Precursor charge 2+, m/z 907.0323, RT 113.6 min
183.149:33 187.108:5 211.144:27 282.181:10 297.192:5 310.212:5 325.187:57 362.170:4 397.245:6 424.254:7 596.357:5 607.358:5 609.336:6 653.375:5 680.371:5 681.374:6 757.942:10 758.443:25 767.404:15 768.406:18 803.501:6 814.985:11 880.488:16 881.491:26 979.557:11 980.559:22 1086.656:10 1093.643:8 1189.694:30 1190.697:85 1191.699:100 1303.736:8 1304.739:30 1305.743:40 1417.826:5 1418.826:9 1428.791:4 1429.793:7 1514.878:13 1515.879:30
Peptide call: unknown
Measured neutral mass: 1812.050 Da

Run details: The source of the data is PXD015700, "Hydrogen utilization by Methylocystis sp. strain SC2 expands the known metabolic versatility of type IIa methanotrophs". Organism(s): Methylocystis hydrogenophila. Sample conditions: strain: SC2; material: cells. enzyme=trypsin. Measurements were performed with Q Exactive as the instrument.